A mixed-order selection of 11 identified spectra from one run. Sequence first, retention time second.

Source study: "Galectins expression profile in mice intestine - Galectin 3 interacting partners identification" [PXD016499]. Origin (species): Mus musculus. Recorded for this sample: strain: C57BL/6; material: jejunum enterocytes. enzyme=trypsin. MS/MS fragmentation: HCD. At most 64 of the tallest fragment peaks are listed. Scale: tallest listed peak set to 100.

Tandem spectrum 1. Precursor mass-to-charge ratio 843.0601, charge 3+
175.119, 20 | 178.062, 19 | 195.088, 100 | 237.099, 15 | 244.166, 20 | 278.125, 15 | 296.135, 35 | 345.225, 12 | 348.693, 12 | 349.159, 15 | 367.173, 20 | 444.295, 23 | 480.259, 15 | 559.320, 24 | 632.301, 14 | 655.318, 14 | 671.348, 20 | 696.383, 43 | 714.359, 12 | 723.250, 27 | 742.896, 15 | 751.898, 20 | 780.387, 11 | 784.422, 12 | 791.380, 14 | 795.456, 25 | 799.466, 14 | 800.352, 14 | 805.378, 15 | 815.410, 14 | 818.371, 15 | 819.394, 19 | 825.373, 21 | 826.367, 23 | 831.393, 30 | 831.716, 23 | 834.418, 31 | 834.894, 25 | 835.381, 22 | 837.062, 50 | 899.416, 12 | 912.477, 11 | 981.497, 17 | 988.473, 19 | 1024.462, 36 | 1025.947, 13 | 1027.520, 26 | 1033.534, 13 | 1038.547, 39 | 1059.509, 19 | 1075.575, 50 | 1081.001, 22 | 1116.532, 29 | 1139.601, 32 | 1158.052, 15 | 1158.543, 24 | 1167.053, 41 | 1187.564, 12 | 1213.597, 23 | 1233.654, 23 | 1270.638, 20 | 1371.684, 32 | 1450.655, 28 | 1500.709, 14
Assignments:
175.119: y1
195.088: b2
278.125: b3-H2O
296.135: b3
345.225: y3
348.693: y6++
349.159: b4-H2O
367.173: b4
444.295: y4
480.259: b5
559.320: y5
696.383: y6
795.456: y7
819.394: y14++
837.062: prec-H2O+++
899.416: y15++
1024.462: y17++
1038.547: y9
1081.001: y18++
1116.532: y19++
1139.601: y10
1158.052: y20-H2O++
1158.543: y20-NH3++
1167.053: y20++
1270.638: y11
1371.684: y12
1500.709: y13
Best candidate: GHTAISYC[Carbamidomethyl]HETMTGWVHDVLGR (confident, 99%)
RT: 71.1 min

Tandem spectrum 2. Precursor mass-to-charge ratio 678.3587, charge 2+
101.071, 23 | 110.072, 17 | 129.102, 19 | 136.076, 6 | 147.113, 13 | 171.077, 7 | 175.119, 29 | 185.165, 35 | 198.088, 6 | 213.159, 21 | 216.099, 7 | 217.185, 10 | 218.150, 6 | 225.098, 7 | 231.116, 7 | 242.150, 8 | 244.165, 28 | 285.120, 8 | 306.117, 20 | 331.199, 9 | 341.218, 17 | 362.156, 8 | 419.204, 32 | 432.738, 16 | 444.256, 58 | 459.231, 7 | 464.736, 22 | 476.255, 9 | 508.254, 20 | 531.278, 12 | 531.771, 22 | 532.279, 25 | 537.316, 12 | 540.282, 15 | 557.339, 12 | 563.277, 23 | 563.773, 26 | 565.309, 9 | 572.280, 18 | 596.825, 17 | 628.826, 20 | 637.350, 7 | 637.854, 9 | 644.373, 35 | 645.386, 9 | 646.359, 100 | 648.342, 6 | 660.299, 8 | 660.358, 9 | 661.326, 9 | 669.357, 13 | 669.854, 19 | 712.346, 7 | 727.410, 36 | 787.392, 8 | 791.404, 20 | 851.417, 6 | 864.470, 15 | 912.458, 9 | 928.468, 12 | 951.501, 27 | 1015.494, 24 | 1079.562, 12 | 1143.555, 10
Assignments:
101.071: immonium Q
110.072: immonium H
175.119: y1
185.165: a2
198.088: int. QS-H2O
213.159: b2
216.099: int. QS
225.098: int. SH
242.150: int. LQ
341.218: b3
432.738: y8-CH4SO++
444.256: y4
464.736: y8++
476.255: y9-CH4SO++
508.254: y9++
531.771: b10-H2O++
537.316: a5
540.282: y10-CH4SO++
557.339: y5
563.277: y10-H2O++
563.773: y10-NH3++
565.309: b5
572.280: y10++
596.825: y11-CH4SO++
628.826: y11++
644.373: y6
646.359: prec-CH4SO++
648.342: b6-CH4SO
669.357: prec-H2O++
669.854: prec-H2O++ isotope
712.346: b6
727.410: y7-CH4SO
791.404: y7
864.470: y8-CH4SO
912.458: b8
928.468: y8
951.501: y9-CH4SO
1015.494: y9
1079.562: y10-CH4SO
1143.555: y10
Best candidate: VLQSHM[Oxidation]SLPATR (confident, 99%)
RT: 28.1 min

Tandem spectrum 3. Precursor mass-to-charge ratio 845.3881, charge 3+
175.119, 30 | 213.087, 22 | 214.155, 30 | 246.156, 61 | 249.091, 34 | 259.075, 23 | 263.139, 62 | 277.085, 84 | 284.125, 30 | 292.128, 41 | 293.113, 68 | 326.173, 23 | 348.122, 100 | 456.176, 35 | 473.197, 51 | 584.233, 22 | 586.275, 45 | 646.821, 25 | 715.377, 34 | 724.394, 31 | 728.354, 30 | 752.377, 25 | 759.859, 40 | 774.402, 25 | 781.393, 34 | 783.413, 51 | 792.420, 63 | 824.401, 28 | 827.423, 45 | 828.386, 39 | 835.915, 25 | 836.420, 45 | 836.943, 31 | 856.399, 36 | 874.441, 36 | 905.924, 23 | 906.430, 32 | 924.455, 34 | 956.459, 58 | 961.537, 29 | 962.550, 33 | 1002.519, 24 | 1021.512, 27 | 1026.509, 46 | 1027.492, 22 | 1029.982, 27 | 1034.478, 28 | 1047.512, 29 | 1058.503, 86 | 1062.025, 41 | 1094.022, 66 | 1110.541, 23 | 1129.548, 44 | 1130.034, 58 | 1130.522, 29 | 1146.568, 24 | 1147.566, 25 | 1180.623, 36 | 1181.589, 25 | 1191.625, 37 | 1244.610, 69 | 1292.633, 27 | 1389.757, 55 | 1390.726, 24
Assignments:
175.119: y1
213.087: b2-CH4SO
246.156: y2
249.091: a2
259.075: b2-H2O
277.085: b2
284.125: b3-CH4SO
348.122: b3
824.401: y16-CH4SO++
856.399: y16++
874.441: y8
905.924: y17++
906.430: y17++ isotope
924.455: y18-CH4SO++
956.459: y18++
1026.509: y20-CH4SO++
1029.982: y19++
1034.478: y9
1058.503: y20++
1062.025: y21-CH4SO++
1094.022: y21++
1129.548: y22++
1130.522: y10-NH3
1147.566: y10
1244.610: y11
Best candidate: M[Oxidation]EAAGFTVSGADHPIC[Carbamidomethyl]PVM[Oxidation]LGDAR (confident, 99%)
RT: 72.2 min

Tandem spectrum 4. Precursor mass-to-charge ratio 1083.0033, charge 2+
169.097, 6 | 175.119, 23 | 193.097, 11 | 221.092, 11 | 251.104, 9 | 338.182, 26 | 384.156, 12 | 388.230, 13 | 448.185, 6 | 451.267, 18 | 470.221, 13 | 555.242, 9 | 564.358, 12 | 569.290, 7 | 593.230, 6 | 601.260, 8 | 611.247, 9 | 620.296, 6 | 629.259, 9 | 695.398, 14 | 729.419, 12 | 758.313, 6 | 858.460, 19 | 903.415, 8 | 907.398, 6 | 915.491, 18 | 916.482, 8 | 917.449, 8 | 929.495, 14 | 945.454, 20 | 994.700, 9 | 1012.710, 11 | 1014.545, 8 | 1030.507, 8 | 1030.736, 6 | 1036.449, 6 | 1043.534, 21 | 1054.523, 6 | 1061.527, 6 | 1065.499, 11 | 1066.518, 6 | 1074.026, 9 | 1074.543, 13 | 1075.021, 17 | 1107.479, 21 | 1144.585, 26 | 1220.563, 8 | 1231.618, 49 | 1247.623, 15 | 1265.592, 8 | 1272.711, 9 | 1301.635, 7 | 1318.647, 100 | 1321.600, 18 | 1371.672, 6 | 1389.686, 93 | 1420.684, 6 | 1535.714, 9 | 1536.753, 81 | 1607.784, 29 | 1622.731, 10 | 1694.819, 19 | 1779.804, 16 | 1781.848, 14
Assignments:
175.119: y1
193.097: a2
221.092: b2
251.104: int. YS
338.182: y2
384.156: b3
451.267: y3
564.358: y4
601.260: a6
611.247: b6-H2O
629.259: b6
695.398: y5
758.313: b7-H2O
858.460: y6
929.495: y7
1043.534: y8
1144.585: y9
1231.618: y10
1301.635: y11-NH3
1318.647: y11
1371.672: y12-H2O
1389.686: y12
1536.753: y13
1607.784: y14
1694.819: y15
1781.848: y16
Best candidate: GYYSSAFASSTNAYMLIYR (confident, 99%)
RT: 94.9 min

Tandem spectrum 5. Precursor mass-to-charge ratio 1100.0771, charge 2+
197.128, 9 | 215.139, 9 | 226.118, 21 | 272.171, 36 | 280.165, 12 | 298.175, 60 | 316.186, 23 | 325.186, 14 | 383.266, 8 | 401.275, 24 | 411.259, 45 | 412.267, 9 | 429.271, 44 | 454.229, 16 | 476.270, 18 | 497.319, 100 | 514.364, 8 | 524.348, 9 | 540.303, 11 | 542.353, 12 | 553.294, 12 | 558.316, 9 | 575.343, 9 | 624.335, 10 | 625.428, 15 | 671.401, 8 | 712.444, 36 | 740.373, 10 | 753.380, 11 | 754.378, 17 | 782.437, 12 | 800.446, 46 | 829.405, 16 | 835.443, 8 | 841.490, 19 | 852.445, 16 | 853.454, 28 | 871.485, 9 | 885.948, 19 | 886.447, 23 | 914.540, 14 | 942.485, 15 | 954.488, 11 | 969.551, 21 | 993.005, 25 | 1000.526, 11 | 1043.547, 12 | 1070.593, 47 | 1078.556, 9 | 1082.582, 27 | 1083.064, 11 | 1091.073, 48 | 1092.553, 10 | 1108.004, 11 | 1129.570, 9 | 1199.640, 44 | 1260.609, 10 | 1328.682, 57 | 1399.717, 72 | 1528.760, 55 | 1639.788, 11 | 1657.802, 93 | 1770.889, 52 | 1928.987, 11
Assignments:
197.128: b2-H2O
215.139: b2
272.171: y2
298.175: b3-H2O
316.186: b3
401.275: a4
411.259: b4-H2O
429.271: b4
497.319: y4
514.364: a5
524.348: b5-H2O
542.353: b5
671.401: b6
712.444: y6
782.437: b7-H2O
800.446: b7
829.405: y14++
841.490: y7
853.454: b8-H2O
871.485: b8
885.948: y15++
886.447: y15++ isotope
942.485: y16++
969.551: y8
993.005: y17++
1000.526: b9
1043.547: y18++
1070.593: y9
1091.073: prec-H2O++
1129.570: b10
1199.640: y10
1328.682: y11
1399.717: y12
1528.760: y13
1639.788: y14-H2O
1657.802: y14
1770.889: y15
Best candidate: LTTIIEEAEETQESKPKPR (confident, 99%)
RT: 50.0 min

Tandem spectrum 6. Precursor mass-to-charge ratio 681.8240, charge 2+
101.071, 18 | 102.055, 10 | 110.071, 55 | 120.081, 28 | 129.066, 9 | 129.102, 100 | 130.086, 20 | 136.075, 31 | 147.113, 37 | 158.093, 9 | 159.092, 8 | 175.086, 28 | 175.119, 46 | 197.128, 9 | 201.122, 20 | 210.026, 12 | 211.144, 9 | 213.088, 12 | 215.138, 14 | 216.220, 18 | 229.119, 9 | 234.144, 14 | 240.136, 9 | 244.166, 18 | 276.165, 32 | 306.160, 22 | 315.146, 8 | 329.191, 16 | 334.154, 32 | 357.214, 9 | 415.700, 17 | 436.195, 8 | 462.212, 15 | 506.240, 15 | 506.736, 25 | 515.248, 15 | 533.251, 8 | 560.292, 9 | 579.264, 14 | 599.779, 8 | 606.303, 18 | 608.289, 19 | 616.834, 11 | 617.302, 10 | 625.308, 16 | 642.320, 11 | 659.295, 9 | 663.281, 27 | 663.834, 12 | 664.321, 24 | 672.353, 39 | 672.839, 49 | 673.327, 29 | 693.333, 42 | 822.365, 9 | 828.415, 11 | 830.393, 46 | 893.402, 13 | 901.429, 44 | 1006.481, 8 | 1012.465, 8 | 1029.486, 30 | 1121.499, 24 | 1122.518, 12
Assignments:
101.071: immonium Q
110.071: immonium H
120.081: immonium F
158.093: y1-NH3
159.092: immonium W
175.119: y1
276.165: y2
306.160: a2
315.146: int. WQ
334.154: b2
415.700: y7++
436.195: y3
462.212: b3
506.240: y9-H2O++
506.736: y9-NH3++
515.248: y9++
533.251: b4
599.779: y10-NH3++
606.303: y5
608.289: y10++
693.333: y6
830.393: y7
901.429: y8
1012.465: y9-NH3
1029.486: y9
Best candidate: FWQAHSGIC[Carbamidomethyl]TR (confident, 99%)
RT: 38.1 min

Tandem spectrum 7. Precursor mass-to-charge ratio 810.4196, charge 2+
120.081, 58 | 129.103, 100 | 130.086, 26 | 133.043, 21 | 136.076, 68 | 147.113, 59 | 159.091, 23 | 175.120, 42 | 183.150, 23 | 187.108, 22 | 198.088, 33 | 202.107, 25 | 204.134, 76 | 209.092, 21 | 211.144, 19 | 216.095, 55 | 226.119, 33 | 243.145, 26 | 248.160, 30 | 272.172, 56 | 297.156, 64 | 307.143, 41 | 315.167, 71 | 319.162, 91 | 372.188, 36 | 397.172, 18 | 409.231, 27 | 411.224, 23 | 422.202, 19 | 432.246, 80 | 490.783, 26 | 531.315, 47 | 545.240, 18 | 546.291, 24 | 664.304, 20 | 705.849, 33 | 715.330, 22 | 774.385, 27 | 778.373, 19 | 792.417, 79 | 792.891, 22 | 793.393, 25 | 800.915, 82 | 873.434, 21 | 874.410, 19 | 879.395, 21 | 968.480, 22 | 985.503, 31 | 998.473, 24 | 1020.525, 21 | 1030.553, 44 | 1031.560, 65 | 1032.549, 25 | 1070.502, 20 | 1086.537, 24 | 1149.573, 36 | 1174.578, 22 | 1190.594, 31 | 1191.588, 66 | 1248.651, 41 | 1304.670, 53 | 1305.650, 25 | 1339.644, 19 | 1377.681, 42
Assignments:
129.103: y1-H2O
130.086: y1-NH3
133.043: immonium C(cam)
147.113: y1
226.119: b2-NH3
243.145: b2
307.143: y2
372.188: b3
715.330: b6
792.417: y7
968.480: b9-H2O
1020.525: y9
1070.502: b10-NH3
1149.573: y10
1248.651: y11
1377.681: y12
Best candidate: NKEVEDLSATLLC[Carbamidomethyl]K (confident, 99%)
RT: 64.2 min

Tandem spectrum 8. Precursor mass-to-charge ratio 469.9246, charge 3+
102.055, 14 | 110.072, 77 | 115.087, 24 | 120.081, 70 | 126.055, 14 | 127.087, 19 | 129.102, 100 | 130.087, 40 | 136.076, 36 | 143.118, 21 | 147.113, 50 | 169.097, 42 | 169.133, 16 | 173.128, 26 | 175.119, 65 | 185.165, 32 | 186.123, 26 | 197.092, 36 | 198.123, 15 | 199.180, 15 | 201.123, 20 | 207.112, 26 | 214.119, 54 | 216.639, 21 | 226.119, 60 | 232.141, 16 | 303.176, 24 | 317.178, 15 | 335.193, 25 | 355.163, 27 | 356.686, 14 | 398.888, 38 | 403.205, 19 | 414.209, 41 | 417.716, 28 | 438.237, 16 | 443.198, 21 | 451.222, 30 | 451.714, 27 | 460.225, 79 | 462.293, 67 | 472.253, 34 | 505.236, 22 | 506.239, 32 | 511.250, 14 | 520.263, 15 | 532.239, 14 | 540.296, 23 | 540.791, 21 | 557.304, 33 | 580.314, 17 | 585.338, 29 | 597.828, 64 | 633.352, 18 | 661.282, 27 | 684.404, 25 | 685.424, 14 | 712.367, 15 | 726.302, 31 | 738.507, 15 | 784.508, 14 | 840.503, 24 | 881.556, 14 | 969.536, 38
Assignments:
102.055: immonium E
110.072: immonium H
129.102: y1-H2O
130.087: y1-NH3
147.113: y1
186.123: a2
197.092: b2-NH3
214.119: b2
317.178: y3-H2O
335.193: y3
355.163: int. PQE
398.888: y11+++
472.253: y4
511.250: int. PQEGV
540.296: y10-H2O++
540.791: y10-NH3++
585.338: y5
597.828: y11++
684.404: y6
969.536: y9
Best candidate: VNPQEGVVLHSTK (confident, 99%)
RT: 32.4 min

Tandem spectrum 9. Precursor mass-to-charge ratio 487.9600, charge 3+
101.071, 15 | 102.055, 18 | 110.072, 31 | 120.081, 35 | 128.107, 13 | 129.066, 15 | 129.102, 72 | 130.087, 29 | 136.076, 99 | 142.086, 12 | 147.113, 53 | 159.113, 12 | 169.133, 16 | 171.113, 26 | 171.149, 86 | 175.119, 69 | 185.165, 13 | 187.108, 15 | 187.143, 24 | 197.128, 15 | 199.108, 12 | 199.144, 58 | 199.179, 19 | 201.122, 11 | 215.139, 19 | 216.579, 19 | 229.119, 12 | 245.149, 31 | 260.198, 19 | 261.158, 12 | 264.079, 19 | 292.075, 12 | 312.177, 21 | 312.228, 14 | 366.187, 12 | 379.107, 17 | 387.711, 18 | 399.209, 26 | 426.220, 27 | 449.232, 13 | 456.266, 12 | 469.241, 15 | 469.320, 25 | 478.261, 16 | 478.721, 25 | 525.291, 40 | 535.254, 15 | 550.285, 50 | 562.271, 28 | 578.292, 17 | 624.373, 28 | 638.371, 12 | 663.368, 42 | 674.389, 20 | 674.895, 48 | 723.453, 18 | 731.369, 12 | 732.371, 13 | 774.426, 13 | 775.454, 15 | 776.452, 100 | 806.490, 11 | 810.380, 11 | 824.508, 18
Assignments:
110.072: immonium H
175.119: y1
187.143: a2
197.128: b2-H2O
215.139: b2
312.177: y2
426.220: y3
525.291: y4
624.373: y11++
638.371: y5
674.895: y12++
723.453: b7
806.490: b8-H2O
824.508: b8
Best candidate: LTIRPAATLVNHR (confident, 99%)
Probably mixed in: VVLITSGGTK (2+), giving y1 147.113, b2 199.144, b3 312.228, y5 449.232, y6 550.285, y7 663.368, y8 776.452
RT: 40.9 min

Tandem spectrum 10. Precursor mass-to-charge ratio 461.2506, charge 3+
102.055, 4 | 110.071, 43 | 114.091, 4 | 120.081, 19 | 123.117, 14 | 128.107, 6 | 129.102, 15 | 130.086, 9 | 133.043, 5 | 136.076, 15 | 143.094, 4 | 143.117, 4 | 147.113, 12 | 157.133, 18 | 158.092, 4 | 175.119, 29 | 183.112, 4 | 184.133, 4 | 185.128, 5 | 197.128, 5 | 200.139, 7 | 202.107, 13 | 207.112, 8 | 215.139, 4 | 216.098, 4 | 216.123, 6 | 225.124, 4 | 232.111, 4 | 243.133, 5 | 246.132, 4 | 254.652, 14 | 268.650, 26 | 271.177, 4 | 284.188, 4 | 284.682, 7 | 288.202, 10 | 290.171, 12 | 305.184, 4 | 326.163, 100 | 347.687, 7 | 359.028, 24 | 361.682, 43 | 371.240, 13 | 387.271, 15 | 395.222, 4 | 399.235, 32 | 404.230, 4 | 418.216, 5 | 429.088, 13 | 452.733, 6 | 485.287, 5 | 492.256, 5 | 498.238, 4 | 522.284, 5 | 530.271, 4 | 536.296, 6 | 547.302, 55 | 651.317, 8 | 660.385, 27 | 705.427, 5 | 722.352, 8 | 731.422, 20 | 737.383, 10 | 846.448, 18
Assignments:
120.081: immonium F
133.043: immonium C(cam)
158.092: y1-NH3
175.119: y1
271.177: y2-NH3
288.202: y2
387.271: y3
404.230: y6++
530.271: y4-NH3
547.302: y4
660.385: y5
722.352: b7
Best candidate: FAPGTTFLC[Carbamidomethyl]VIR (fairly confident, 90%)
RT: 52.9 min

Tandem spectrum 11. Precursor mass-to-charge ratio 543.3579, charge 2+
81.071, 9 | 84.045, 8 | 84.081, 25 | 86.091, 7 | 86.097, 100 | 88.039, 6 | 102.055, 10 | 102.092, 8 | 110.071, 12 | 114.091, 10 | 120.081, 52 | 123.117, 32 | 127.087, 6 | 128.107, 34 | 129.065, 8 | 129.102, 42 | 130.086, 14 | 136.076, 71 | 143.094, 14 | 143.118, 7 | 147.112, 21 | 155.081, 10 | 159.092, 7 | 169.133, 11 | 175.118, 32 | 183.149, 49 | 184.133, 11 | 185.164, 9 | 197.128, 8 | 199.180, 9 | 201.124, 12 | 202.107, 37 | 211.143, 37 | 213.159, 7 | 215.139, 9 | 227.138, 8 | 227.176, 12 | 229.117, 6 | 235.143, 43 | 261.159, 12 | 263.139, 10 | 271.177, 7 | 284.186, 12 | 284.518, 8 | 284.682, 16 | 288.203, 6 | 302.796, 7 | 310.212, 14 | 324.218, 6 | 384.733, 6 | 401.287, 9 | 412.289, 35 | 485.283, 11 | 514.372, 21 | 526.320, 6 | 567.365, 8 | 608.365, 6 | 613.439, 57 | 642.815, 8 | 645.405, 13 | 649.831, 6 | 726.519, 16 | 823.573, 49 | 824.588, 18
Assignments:
86.097: immonium L/I
136.076: immonium Y
175.118: y1
235.143: a2
263.139: b2
271.177: y2-NH3
288.203: y2
310.212: int. PIV
401.287: y3
412.289: y7++
514.372: y4
613.439: y5
726.519: y6
823.573: y7
Best candidate: VYPIVLLIR (confident, 99%)
RT: 98.4 min